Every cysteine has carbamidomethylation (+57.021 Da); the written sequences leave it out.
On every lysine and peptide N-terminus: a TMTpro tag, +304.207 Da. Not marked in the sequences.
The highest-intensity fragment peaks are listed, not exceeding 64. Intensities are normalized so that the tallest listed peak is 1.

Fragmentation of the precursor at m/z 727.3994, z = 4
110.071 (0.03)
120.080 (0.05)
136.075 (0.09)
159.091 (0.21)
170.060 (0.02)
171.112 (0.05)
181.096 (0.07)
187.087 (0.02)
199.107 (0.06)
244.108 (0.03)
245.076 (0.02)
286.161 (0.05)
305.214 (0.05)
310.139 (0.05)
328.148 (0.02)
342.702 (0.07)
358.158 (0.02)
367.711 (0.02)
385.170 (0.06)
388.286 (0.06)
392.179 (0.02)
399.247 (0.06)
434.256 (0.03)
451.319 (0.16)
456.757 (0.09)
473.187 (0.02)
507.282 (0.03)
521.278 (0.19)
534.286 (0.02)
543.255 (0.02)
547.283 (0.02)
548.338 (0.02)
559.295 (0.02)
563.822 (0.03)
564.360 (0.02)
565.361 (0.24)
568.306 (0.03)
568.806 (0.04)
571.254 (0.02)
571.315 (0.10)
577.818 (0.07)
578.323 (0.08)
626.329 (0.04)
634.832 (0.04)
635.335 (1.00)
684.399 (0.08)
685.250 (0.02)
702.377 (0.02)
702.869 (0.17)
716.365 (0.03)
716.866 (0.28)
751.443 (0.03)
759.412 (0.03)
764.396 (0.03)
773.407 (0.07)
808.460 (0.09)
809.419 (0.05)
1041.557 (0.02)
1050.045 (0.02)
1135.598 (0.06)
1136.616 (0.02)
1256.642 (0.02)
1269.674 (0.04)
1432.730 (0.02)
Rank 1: EHLIDELDYILLPTEGWNK
Posterior probability: 99%
Next best: -
Chemical formula: C122[13C]14H210N26[15N]4O39; Theoretical neutral mass: 2905.5723 Da; Share of listed intensity explained: 85%; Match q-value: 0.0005; Source protein: Ubiquitin carboxyl-terminal hydrolase 15 (USP15, Q9Y4E8); Measured neutral mass: 2905.568 Da; Residues whose order the peaks leave open: P13-E15
Peak annotations: immonium H = 110.071; immonium Y = 136.075; immonium W = 159.091; int PT-28 = 171.112; int PT-18 = 181.096; int PT = 199.107; int GW = 244.108; int DE = 245.076; b2^2+ = 286.161; intact tag = 305.214; int PTE-18 = 310.139; int PTE = 328.148; b3^2+ = 342.702; int IDE = 358.158; y3-17^2+ = 367.711; int PTEG = 385.170; int LDY = 392.179; b4^2+ = 399.247; b1 = 434.256; y1 = 451.319; b5^2+ = 456.757; int DELD = 473.187; b6^2+ = 521.278; y2-17 = 548.338; y7-18^2+ = 559.295; y2 = 565.361; y7^2+ = 568.306; y7^2+ M+1 = 568.806; int PTEGW = 571.254; b2 = 571.315; b7^2+ = 577.818; b7^2+ M+1 = 578.323; b8-18^2+ = 626.329; b8^2+ = 635.335; b3 = 684.399; b9^2+ = 716.866; y3 = 751.443; b10-18^2+ = 764.396; b10^2+ = 773.407; y4 = 808.460; b6 = 1041.557; y7 = 1135.598; b7-18 = 1136.616; b8 = 1269.674; b9 = 1432.730

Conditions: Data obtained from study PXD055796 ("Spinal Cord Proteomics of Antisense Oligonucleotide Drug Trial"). This sample is of Homo sapiens origin. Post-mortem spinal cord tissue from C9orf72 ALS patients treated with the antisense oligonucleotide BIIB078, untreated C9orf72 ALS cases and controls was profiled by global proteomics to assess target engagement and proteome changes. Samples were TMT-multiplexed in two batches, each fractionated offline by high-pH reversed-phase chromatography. For digestion, trypsin was used. Data were collected with HCD fragmentation on Orbitrap Astral.